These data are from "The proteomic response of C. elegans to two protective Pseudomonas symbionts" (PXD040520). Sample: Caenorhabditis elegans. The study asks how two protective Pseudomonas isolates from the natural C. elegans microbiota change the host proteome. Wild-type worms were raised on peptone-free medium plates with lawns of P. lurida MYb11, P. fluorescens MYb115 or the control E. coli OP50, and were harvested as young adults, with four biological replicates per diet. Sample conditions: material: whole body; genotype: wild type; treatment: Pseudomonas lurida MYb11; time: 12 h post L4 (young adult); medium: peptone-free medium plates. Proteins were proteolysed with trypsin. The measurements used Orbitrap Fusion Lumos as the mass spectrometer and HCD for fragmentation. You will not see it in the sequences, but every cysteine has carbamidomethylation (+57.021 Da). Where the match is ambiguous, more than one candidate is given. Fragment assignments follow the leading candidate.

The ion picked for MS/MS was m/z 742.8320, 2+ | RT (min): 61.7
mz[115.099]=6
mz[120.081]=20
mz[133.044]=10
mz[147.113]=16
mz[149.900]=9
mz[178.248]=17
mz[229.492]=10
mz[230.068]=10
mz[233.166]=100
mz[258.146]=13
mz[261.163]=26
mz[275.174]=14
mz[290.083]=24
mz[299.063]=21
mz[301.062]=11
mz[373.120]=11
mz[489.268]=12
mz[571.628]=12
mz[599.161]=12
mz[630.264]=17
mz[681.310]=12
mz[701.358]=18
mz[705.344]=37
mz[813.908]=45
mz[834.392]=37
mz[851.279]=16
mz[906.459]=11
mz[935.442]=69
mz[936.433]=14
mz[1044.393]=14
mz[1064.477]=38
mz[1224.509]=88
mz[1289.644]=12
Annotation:
  147.113 y1
  275.174 y2
  489.268 y4
  705.344 y6
  834.392 y7
  935.442 y8
  1064.477 y9
  1224.509 y10
  261.163 b2
  258.146 y2-NH3
  233.166 a2
  290.083 int(CE)
  120.081 F immonium
  133.044 C(cam) immonium
Peptide candidates:
1. FICETESEDVQK (prob. 0.99)
PTMs: only the fixed ones
Elemental formula: C62H97N15O25S
Calculated mass: 1483.6501 Da
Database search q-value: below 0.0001
Source protein: Microsomal triglyceride transfer protein homolog (dsc-4, G5ECG7)
Neutral mass: 1483.649 Da
Stretches of unproven order: F1-I2, S7-E8, D9-V10